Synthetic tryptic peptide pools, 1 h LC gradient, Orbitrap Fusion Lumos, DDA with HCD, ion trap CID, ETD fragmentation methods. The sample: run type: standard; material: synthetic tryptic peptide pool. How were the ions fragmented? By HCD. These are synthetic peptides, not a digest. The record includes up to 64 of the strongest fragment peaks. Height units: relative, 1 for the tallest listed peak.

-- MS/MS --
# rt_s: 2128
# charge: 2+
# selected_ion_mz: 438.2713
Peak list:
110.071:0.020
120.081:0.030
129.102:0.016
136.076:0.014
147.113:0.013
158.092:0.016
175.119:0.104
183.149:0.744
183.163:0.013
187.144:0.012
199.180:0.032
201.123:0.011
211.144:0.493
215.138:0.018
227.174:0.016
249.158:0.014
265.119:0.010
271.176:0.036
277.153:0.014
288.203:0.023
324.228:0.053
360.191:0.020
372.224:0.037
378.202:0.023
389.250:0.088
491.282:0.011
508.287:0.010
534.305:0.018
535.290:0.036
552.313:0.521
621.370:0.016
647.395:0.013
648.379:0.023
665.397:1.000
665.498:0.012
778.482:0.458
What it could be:
* PLIYTLR: 60%
* PIIYTLR: 35%
Ion assignments for the first candidate:
175.119	y1
288.203	y2
389.250	y3
552.313	y4
665.397	y5
778.482	y6
211.144	b2
324.228	b3
158.092	y1-NH3
271.176	y2-NH3
372.224	y3-NH3
534.305	y4-H2O
535.290	y4-NH3
183.149	a2
187.144	internal TL-CO
199.180	internal LI-CO
215.138	internal TL
227.174	internal LI
249.158	internal IY-CO
265.119	internal YT
277.153	internal IY
360.191	internal IYT-H2O
378.202	internal IYT
491.282	internal LIYT
136.076	immonium Y